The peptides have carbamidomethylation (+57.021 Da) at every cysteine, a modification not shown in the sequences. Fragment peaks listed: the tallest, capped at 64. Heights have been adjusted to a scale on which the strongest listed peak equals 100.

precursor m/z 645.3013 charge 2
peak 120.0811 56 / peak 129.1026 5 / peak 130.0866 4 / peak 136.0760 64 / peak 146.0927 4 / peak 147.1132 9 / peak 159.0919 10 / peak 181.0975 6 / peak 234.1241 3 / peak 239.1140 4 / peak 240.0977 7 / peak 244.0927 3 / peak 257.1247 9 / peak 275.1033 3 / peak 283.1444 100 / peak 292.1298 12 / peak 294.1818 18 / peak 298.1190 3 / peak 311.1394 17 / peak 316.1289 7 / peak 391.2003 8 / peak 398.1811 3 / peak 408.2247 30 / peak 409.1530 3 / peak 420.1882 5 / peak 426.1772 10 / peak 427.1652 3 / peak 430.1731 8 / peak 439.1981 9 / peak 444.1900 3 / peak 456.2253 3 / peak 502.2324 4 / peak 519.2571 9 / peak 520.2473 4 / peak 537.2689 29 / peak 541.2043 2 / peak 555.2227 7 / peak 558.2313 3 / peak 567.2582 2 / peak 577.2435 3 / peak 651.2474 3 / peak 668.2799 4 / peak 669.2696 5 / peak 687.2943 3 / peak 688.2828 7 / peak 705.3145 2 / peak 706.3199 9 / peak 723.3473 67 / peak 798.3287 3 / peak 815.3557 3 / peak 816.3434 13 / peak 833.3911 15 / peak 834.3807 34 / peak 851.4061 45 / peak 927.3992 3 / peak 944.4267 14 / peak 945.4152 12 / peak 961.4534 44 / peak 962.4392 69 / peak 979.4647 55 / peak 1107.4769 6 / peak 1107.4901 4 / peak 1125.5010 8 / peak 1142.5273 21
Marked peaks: 147.1132: y1, 294.1818: y2, 408.2247: y3, 537.2689: y4, 723.3473: y5, 851.4061: y6, 979.4647: y7, 1142.5273: y8, 311.1394: b2, 439.1981: b3, 567.2582: b4, 129.1026: y1-H2O, 130.0866: y1-NH3, 391.2003: y3-NH3, 519.2571: y4-H2O, 706.3199: y5-NH3, 833.3911: y6-H2O, 834.3807: y6-NH3, 961.4534: y7-H2O, 962.4392: y7-NH3, 283.1444: a2, 244.0927: internal EN, 257.1247: internal QQ, 292.1298: internal YQ, 298.1190: internal WE-H2O, 316.1289: internal WE, 420.1882: internal YQQ, 426.1772: internal QWE-H2O, 430.1731: internal WEN, 444.1900: internal QWE, 558.2313: internal QWEN, 577.2435: internal WENF, 120.0811: Imm-F, 136.0760: Imm-Y, 159.0919: Imm-W
Interpretation: FYQQWENFK - 0.99
Elemental formula: C63H80N14O16
Monoisotopic mass: 1288.5877 Da
Bond coverage: 8 of 8
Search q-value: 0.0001
Observed mass: 1288.588 Da
Stretches of unproven order: none

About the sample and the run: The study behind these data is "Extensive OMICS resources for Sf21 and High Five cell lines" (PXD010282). The study covers Spodoptera frugiperda and Trichoplusia ni. Sample details: strain: High Five; material: cells; extract: tryptic peptides, high pH reversed-phase prefractionated; method: MaxQuant Andromeda peak list, HCD FTMS. Digested with trypsin. Multiply charged fragments may be listed at their singly charged m/z, since the data were charge-deconvoluted.